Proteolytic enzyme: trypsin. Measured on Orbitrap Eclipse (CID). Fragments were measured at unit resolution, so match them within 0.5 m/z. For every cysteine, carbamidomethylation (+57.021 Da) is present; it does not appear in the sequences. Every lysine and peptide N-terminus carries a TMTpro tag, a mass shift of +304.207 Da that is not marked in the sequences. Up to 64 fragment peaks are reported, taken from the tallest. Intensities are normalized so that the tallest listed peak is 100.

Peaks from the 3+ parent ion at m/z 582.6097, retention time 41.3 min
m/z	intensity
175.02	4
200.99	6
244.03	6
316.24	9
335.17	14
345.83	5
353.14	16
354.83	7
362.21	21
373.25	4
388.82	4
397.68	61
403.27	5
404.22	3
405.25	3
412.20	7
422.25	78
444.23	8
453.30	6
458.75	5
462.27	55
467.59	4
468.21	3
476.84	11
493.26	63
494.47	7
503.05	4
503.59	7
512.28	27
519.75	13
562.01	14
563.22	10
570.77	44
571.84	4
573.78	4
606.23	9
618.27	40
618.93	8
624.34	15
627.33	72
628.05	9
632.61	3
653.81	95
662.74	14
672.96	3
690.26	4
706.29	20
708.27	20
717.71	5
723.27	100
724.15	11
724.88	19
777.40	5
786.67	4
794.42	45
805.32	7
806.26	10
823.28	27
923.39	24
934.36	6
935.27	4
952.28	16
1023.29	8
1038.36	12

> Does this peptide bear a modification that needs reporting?
Modifications to report: none.

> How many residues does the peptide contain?
It contains 13 residues.

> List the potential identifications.
SMTVAEDQSASCR - 99%

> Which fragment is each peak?
y(1) at 175.02, y(2) at 335.17, y(6)++ at 354.83, b(4)++ at 362.21, b(5)++ at 397.68, y(7)++ at 412.20, y(3) at 422.25, b(6)-H2O++ at 453.30, b(6)++ at 462.27, y(8)++ at 476.84, y(4) at 493.26, y(9)++ at 512.28, b(7)++ at 519.75, y(10)++ at 562.01, b(3)-H2O at 606.23, b(9)-H2O++ at 618.27, b(3) at 624.34, b(9)++ at 627.33, b(10)-H2O++ at 653.81, b(10)++ at 662.74, y(6)-H2O at 690.26, b(11)++ at 706.29, y(6) at 708.27, b(4) at 723.27, b(4) 13C at 724.15, b(5) at 794.42, y(7)-H2O at 805.32, y(7)-NH3 at 806.26, y(7) at 823.28, b(6) at 923.39, y(8)-H2O at 934.36, y(8)-H2O 13C at 935.27, y(8) at 952.28, y(9) at 1023.29, b(7) at 1038.36

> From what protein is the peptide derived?
Isoform 4 of Microtubule-associated protein 4 (Map4, P27546-4), residues 352 to 364 (other genes whose proteins hold it: 1).